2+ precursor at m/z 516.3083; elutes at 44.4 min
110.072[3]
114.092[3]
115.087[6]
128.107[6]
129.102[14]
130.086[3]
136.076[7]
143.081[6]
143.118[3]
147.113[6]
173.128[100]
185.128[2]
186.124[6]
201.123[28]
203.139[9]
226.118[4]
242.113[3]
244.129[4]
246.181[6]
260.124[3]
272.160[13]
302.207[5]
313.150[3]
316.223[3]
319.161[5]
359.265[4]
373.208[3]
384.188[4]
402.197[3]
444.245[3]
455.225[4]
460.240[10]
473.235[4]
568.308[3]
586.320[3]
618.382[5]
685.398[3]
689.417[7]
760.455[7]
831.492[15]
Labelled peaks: 147.113 y1 +K, 246.181 y2 +V, 359.265 y3 +L, 618.382 y6 +TSA, 689.417 y7 +A, 760.455 y8 +A, 831.492 y9 +A, 201.123 b2 +SI, 272.160 b3 +A, 129.102 y1-H2O, 130.086 y1-NH3, 173.128 a2, 115.087 AA-CO internal, 143.081 AA internal, 185.128 IA internal, 226.118 AAT-H2O internal, 242.113 ATS-H2O internal, 244.129 AAT internal, 260.124 ATS internal, 373.208 TSAL internal
What it could be: {"SIAAATSALVK": "99%"}
Formula: C45H82N12O15 | Calculated mass: 1030.6023 Da | Precursor error: -0.2 ppm | Intensity explained: 73% | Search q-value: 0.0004 | Neutral mass: 1030.602 Da | Stretches of unproven order: S1-I2, T6-A8

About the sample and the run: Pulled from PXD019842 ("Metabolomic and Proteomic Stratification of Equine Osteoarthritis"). The origin of the sample is Equus caballus. Experimental condition: material: synovial fluid; extract: ProteoMiner depleted. Digested with trypsin. The mass spectrometer was Q Exactive.